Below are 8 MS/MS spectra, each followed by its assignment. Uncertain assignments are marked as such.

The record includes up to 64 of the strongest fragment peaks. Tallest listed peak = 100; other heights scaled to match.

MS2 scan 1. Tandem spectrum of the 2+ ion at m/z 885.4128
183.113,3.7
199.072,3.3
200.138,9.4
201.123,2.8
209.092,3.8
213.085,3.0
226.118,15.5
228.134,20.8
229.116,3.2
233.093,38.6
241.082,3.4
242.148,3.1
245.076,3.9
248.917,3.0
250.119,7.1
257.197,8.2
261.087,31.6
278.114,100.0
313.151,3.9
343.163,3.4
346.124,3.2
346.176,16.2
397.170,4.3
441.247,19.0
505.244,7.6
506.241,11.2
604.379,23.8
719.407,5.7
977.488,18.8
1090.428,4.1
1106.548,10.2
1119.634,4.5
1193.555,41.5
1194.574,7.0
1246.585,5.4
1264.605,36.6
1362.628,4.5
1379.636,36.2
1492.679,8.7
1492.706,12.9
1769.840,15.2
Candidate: YNLDASEEEDSNKKK
P(correct): 0.99
Could also be: n/a
Mods: none
Formula: C73H116N20O31
Intensity explained: 68%
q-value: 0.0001
Observed mass: 1768.811 Da
Annotated peaks:
183.113,3.7 "?"
199.072,3.3 "?"
200.138,9.4 "internal NL-CO"
201.123,2.8 "internal LD-CO"
209.092,3.8 "?"
213.085,3.0 "?"
226.118,15.5 "?"
228.134,20.8 "internal NL"
229.116,3.2 "internal LD"
233.093,38.6 "?"
241.082,3.4 "?"
242.148,3.1 "?"
245.076,3.9 "internal ED"
248.917,3.0 "?"
250.119,7.1 "a2"
257.197,8.2 "y2-H2O"
261.087,31.6 "b2-NH3"
278.114,100.0 "b2"
313.151,3.9 "?"
343.163,3.4 "internal NLD"
346.124,3.2 "internal SEE"
346.176,16.2 "?"
397.170,4.3 "?"
441.247,19.0 "?"
505.244,7.6 "?"
506.241,11.2 "?"
604.379,23.8 "y5"
719.407,5.7 "y6"
977.488,18.8 "y8"
1090.428,4.1 "?"
1106.548,10.2 "y9"
1119.634,4.5 "?"
1193.555,41.5 "y10"
1194.574,7.0 "?"
1246.585,5.4 "y11-H2O"
1264.605,36.6 "y11"
1362.628,4.5 "y12-NH3"
1379.636,36.2 "y12"
1492.679,8.7 "?"
1492.706,12.9 "y13"
1769.840,15.2 "?"

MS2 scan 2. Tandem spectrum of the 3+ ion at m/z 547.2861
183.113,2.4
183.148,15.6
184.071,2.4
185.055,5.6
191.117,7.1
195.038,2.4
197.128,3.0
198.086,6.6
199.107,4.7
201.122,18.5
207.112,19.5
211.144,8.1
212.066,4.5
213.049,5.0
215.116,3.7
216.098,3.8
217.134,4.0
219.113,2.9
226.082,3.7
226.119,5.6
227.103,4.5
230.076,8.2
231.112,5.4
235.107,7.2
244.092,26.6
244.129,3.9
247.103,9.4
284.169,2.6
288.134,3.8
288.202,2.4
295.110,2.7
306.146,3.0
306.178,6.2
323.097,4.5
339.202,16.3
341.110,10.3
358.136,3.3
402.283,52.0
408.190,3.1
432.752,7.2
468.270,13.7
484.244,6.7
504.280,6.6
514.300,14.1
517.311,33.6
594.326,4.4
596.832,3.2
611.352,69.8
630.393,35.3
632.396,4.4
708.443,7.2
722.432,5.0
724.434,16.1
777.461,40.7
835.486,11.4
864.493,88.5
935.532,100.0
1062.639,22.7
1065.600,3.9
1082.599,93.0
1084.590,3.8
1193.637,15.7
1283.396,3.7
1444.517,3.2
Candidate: SIVDNQC(+57.02)VLPPEIR
P(correct): 0.90
Could also be: n/a
Mods: carbamidomethylation on C7
Formula: C70H118N20O23S
Intensity explained: 15%
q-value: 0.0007
Observed mass: 1638.836 Da
Annotated peaks:
183.113,2.4 "b2-H2O"
183.148,15.6 "?"
184.071,2.4 "?"
185.055,5.6 "?"
191.117,7.1 "?"
195.038,2.4 "?"
197.128,3.0 "?"
198.086,6.6 "?"
199.107,4.7 "?"
201.122,18.5 "b2"
207.112,19.5 "?"
211.144,8.1 "?"
212.066,4.5 "?"
213.049,5.0 "?"
215.116,3.7 "?"
216.098,3.8 "?"
217.134,4.0 "?"
219.113,2.9 "?"
226.082,3.7 "?"
226.119,5.6 "?"
227.103,4.5 "?"
230.076,8.2 "?"
231.112,5.4 "?"
235.107,7.2 "?"
244.092,26.6 "?"
244.129,3.9 "?"
247.103,9.4 "?"
284.169,2.6 "?"
288.134,3.8 "?"
288.202,2.4 "y2"
295.110,2.7 "?"
306.146,3.0 "?"
306.178,6.2 "y5 2+"
323.097,4.5 "?"
339.202,16.3 "?"
341.110,10.3 "?"
358.136,3.3 "?"
402.283,52.0 "?"
408.190,3.1 "?"
432.752,7.2 "?"
468.270,13.7 "?"
484.244,6.7 "?"
504.280,6.6 "?"
514.300,14.1 "y4"
517.311,33.6 "?"
594.326,4.4 "y5-NH3"
596.832,3.2 "?"
611.352,69.8 "y5"
630.393,35.3 "?"
632.396,4.4 "?"
708.443,7.2 "?"
722.432,5.0 "?"
724.434,16.1 "y6"
777.461,40.7 "?"
835.486,11.4 "?"
864.493,88.5 "?"
935.532,100.0 "?"
1062.639,22.7 "?"
1065.600,3.9 "?"
1082.599,93.0 "?"
1084.590,3.8 "?"
1193.637,15.7 "?"
1283.396,3.7 "?"
1444.517,3.2 "?"

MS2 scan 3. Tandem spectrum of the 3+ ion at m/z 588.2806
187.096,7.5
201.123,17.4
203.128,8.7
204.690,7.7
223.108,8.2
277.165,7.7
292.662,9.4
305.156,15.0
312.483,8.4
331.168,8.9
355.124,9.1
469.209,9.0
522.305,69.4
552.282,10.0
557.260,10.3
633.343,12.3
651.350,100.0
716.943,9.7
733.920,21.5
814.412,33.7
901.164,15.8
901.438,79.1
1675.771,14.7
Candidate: IEENATGFSYESLFR
P(correct): 0.90
Could also be: n/a
Mods: none
Formula: C79H115N19O27
Intensity explained: 68%
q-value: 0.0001
Observed mass: 1761.820 Da
Annotated peaks:
187.096,7.5 "?"
201.123,17.4 "internal SL"
203.128,8.7 "?"
204.690,7.7 "?"
223.108,8.2 "?"
277.165,7.7 "?"
292.662,9.4 "?"
305.156,15.0 "y2-NH3"
312.483,8.4 "?"
331.168,8.9 "?"
355.124,9.1 "?"
469.209,9.0 "?"
522.305,69.4 "y4"
552.282,10.0 "?"
557.260,10.3 "b5"
633.343,12.3 "y5-H2O"
651.350,100.0 "y5"
716.943,9.7 "?"
733.920,21.5 "?"
814.412,33.7 "y6"
901.164,15.8 "?"
901.438,79.1 "y7"
1675.771,14.7 "?"

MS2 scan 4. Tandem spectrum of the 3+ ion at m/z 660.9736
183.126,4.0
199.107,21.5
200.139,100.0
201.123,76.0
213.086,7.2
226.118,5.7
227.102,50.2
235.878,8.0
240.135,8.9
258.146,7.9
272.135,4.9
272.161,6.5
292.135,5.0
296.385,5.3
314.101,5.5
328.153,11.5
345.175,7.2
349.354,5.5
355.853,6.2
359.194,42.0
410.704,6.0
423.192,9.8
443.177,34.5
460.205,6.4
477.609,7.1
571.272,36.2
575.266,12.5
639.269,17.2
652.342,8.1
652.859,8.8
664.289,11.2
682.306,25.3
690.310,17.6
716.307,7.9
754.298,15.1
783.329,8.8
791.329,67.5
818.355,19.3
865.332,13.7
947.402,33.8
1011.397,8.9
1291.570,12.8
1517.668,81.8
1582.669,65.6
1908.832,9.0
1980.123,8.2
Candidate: SLAKPETDKEQDSEM(+15.99)EK
P(correct): 0.90
Could also be: n/a
Mods: oxidation on M15
Formula: C80H133N21O35S
Intensity explained: 55%
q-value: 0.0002
Observed mass: 1979.899 Da
Annotated peaks:
183.126,4.0 "?"
199.107,21.5 "?"
200.139,100.0 "?"
201.123,76.0 "b2"
213.086,7.2 "?"
226.118,5.7 "?"
227.102,50.2 "?"
235.878,8.0 "?"
240.135,8.9 "?"
258.146,7.9 "y2-H2O"
272.135,4.9 "?"
272.161,6.5 "b3"
292.135,5.0 "?"
296.385,5.3 "?"
314.101,5.5 "?"
328.153,11.5 "internal PET"
345.175,7.2 "internal TDK"
349.354,5.5 "?"
355.853,6.2 "?"
359.194,42.0 "y3-CH4SO"
410.704,6.0 "?"
423.192,9.8 "y3"
443.177,34.5 "internal PETD"
460.205,6.4 "?"
477.609,7.1 "?"
571.272,36.2 "internal PETDK"
575.266,12.5 "y5-CH4SO"
639.269,17.2 "y5"
652.342,8.1 "?"
652.859,8.8 "?"
664.289,11.2 "?"
682.306,25.3 "?"
690.310,17.6 "?"
716.307,7.9 "?"
754.298,15.1 "y6"
783.329,8.8 "?"
791.329,67.5 "y13 2+"
818.355,19.3 "y7-CH4SO"
865.332,13.7 "y7-NH3"
947.402,33.8 "y8-CH4SO"
1011.397,8.9 "y8"
1291.570,12.8 "y11-CH4SO"
1517.668,81.8 "y13-CH4SO"
1582.669,65.6 "?"
1908.832,9.0 "?"
1980.123,8.2 "?"

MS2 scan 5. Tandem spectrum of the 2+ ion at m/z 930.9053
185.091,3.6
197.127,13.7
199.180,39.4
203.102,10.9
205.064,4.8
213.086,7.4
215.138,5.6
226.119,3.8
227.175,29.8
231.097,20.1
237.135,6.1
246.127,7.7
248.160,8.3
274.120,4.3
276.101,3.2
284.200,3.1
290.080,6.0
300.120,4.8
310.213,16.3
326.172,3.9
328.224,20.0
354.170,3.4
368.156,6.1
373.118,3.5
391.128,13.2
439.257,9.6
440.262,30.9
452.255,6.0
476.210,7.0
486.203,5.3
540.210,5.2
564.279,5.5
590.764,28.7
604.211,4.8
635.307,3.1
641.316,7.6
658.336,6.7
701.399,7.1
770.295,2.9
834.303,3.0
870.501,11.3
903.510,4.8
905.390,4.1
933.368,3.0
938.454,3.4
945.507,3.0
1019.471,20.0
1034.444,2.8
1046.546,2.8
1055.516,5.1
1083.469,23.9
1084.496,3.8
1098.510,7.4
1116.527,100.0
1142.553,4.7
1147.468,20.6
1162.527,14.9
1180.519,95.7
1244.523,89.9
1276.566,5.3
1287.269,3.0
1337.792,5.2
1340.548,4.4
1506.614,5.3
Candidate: LLTEC(+57.02)PPM(+15.99)M(+15.99)DTEYTK
P(correct): 0.90
Could also be: n/a
Mods: carbamidomethylation on C5, oxidation on M8 and oxidation on M9
Formula: C78H125N17O29S3
Intensity explained: 47%
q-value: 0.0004
Observed mass: 1859.796 Da
Annotated peaks:
185.091,3.6 "?"
197.127,13.7 "?"
199.180,39.4 "a2"
203.102,10.9 "?"
205.064,4.8 "?"
213.086,7.4 "?"
215.138,5.6 "?"
226.119,3.8 "?"
227.175,29.8 "b2"
231.097,20.1 "?"
237.135,6.1 "?"
246.127,7.7 "?"
248.160,8.3 "y2"
274.120,4.3 "?"
276.101,3.2 "?"
284.200,3.1 "?"
290.080,6.0 "?"
300.120,4.8 "?"
310.213,16.3 "b3-H2O"
326.172,3.9 "?"
328.224,20.0 "b3"
354.170,3.4 "?"
368.156,6.1 "?"
373.118,3.5 "internal TEC(+57.02)-H2O"
391.128,13.2 "internal TEC(+57.02)"
439.257,9.6 "b4-H2O"
440.262,30.9 "?"
452.255,6.0 "?"
476.210,7.0 "?"
486.203,5.3 "?"
540.210,5.2 "?"
564.279,5.5 "?"
590.764,28.7 "?"
604.211,4.8 "internal PPM(+15.99)M(+15.99)D"
635.307,3.1 "?"
641.316,7.6 "y5"
658.336,6.7 "?"
701.399,7.1 "?"
770.295,2.9 "?"
834.303,3.0 "?"
870.501,11.3 "?"
903.510,4.8 "?"
905.390,4.1 "?"
933.368,3.0 "?"
938.454,3.4 "?"
945.507,3.0 "?"
1019.471,20.0 "?"
1034.444,2.8 "?"
1046.546,2.8 "?"
1055.516,5.1 "?"
1083.469,23.9 "y9-CH4SO"
1084.496,3.8 "?"
1098.510,7.4 "?"
1116.527,100.0 "?"
1142.553,4.7 "?"
1147.468,20.6 "y9"
1162.527,14.9 "?"
1180.519,95.7 "y10-CH4SO"
1244.523,89.9 "y10"
1276.566,5.3 "?"
1287.269,3.0 "?"
1337.792,5.2 "?"
1340.548,4.4 "y11-CH4SO"
1506.614,5.3 "?"

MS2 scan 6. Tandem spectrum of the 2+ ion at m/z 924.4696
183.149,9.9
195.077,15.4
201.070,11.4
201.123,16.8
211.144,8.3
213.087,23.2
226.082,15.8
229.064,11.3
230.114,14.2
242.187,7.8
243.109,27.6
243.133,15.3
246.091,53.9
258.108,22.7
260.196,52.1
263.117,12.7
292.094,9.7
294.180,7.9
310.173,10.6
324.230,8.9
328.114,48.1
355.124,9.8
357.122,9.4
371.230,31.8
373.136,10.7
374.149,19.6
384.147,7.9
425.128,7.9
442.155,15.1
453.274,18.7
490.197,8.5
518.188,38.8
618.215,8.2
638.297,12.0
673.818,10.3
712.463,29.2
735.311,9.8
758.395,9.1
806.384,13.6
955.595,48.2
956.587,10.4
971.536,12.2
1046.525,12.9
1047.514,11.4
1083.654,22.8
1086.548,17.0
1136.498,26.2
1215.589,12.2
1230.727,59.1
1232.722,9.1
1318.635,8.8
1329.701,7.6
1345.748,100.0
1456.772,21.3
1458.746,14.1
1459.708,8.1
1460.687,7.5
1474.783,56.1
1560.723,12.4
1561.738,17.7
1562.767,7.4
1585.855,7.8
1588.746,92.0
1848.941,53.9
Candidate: MNQEDFQSRPILELK
P(correct): 0.99
Could also be: n/a
Mods: none
Formula: C80H130N22O26S
Intensity explained: 61%
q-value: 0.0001
Observed mass: 1846.925 Da
Annotated peaks:
183.149,9.9 "internal PI-CO"
195.077,15.4 "?"
201.070,11.4 "?"
201.123,16.8 "?"
211.144,8.3 "internal PI"
213.087,23.2 "?"
226.082,15.8 "?"
229.064,11.3 "b2-NH3"
230.114,14.2 "internal QE-CO"
242.187,7.8 "y2-H2O"
243.109,27.6 "internal NQ"
243.133,15.3 "internal LE"
246.091,53.9 "b2"
258.108,22.7 "internal QE"
260.196,52.1 "y2"
263.117,12.7 "?"
292.094,9.7 "?"
294.180,7.9 "?"
310.173,10.6 "?"
324.230,8.9 "internal PIL"
328.114,48.1 "?"
355.124,9.8 "internal QED-H2O"
357.122,9.4 "b3-NH3"
371.230,31.8 "y3-H2O"
373.136,10.7 "internal QED"
374.149,19.6 "b3"
384.147,7.9 "?"
425.128,7.9 "?"
442.155,15.1 "?"
453.274,18.7 "internal PILE"
490.197,8.5 "?"
518.188,38.8 "?"
618.215,8.2 "b5"
638.297,12.0 "?"
673.818,10.3 "b11 2+"
712.463,29.2 "y6"
735.311,9.8 "?"
758.395,9.1 "?"
806.384,13.6 "?"
955.595,48.2 "y8"
956.587,10.4 "?"
971.536,12.2 "?"
1046.525,12.9 "?"
1047.514,11.4 "?"
1083.654,22.8 "y9"
1086.548,17.0 "?"
1136.498,26.2 "b9"
1215.589,12.2 "?"
1230.727,59.1 "y10"
1232.722,9.1 "?"
1318.635,8.8 "?"
1329.701,7.6 "?"
1345.748,100.0 "y11"
1456.772,21.3 "y12-H2O"
1458.746,14.1 "?"
1459.708,8.1 "b12"
1460.687,7.5 "?"
1474.783,56.1 "y12"
1560.723,12.4 "?"
1561.738,17.7 "?"
1562.767,7.4 "?"
1585.855,7.8 "?"
1588.746,92.0 "b13"
1848.941,53.9 "?"

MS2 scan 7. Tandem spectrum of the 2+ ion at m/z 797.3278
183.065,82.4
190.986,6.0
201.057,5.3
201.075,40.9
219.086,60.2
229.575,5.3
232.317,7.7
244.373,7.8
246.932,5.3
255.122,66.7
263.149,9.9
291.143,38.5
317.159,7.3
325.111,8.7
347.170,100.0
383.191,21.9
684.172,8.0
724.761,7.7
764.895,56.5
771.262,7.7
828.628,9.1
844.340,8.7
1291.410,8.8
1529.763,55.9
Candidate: (+42.01)-MC(+57.02)RC(+57.02)PPEHHDGR
P(correct): 0.60
Could also be: n/a
Observed mass: 1592.641 Da
Annotated peaks:
183.065,82.4 "?"
190.986,6.0 "?"
201.057,5.3 "?"
201.075,40.9 "?"
219.086,60.2 "?"
229.575,5.3 "?"
232.317,7.7 "?"
244.373,7.8 "?"
246.932,5.3 "?"
255.122,66.7 "?"
263.149,9.9 "?"
291.143,38.5 "?"
317.159,7.3 "?"
325.111,8.7 "?"
347.170,100.0 "y3"
383.191,21.9 "?"
684.172,8.0 "?"
724.761,7.7 "?"
764.895,56.5 "?"
771.262,7.7 "?"
828.628,9.1 "?"
844.340,8.7 "b6"
1291.410,8.8 "?"
1529.763,55.9 "?"

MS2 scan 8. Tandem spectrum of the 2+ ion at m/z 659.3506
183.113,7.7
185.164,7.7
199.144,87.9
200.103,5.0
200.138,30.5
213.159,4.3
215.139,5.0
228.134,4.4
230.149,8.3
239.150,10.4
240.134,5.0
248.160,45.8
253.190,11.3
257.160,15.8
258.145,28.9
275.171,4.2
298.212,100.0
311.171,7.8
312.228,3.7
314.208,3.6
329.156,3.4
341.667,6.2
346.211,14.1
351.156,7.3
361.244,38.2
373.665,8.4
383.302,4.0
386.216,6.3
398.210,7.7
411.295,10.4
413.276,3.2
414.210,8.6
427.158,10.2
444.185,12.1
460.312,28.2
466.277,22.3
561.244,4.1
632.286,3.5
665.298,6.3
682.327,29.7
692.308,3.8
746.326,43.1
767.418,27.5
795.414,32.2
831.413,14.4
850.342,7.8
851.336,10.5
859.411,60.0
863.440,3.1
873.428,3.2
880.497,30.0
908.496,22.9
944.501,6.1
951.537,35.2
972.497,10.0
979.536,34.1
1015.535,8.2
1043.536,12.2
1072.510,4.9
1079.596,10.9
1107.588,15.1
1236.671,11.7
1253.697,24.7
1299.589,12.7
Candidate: RQEM(+15.99)ANILAQK
P(correct): 0.99
Could also be: n/a
Mods: oxidation on M4
Formula: C54H96N18O18S
Intensity explained: 36%
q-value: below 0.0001
Observed mass: 1316.687 Da
Annotated peaks:
183.113,7.7 "?"
185.164,7.7 "?"
199.144,87.9 "?"
200.103,5.0 "?"
200.138,30.5 "?"
213.159,4.3 "?"
215.139,5.0 "?"
228.134,4.4 "?"
230.149,8.3 "?"
239.150,10.4 "?"
240.134,5.0 "?"
248.160,45.8 "?"
253.190,11.3 "?"
257.160,15.8 "y2-H2O"
258.145,28.9 "y2-NH3"
275.171,4.2 "y2"
298.212,100.0 "?"
311.171,7.8 "?"
312.228,3.7 "?"
314.208,3.6 "?"
329.156,3.4 "?"
341.667,6.2 "?"
346.211,14.1 "y3"
351.156,7.3 "?"
361.244,38.2 "?"
373.665,8.4 "b6 2+"
383.302,4.0 "?"
386.216,6.3 "a3"
398.210,7.7 "?"
411.295,10.4 "?"
413.276,3.2 "?"
414.210,8.6 "b3"
427.158,10.2 "?"
444.185,12.1 "?"
460.312,28.2 "?"
466.277,22.3 "?"
561.244,4.1 "b4"
632.286,3.5 "b5"
665.298,6.3 "?"
682.327,29.7 "b6-CH4SO"
692.308,3.8 "?"
746.326,43.1 "b6"
767.418,27.5 "?"
795.414,32.2 "b7-CH4SO"
831.413,14.4 "a7"
850.342,7.8 "?"
851.336,10.5 "?"
859.411,60.0 "b7"
863.440,3.1 "?"
873.428,3.2 "?"
880.497,30.0 "?"
908.496,22.9 "b8-CH4SO"
944.501,6.1 "a8"
951.537,35.2 "?"
972.497,10.0 "b8"
979.536,34.1 "b9-CH4SO"
1015.535,8.2 "y9-H2O"
1043.536,12.2 "b9"
1072.510,4.9 "?"
1079.596,10.9 "?"
1107.588,15.1 "b10-CH4SO"
1236.671,11.7 "?"
1253.697,24.7 "?"
1299.589,12.7 "?"

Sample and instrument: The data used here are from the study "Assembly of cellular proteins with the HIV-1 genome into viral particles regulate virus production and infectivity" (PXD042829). Species: Homo sapiens. Enzyme: trypsin. The mass spectrometer used for acquisition was Q Exactive. These are deconvoluted peaks, so an ion of higher charge, the precursor included, can appear at its 1+ m/z.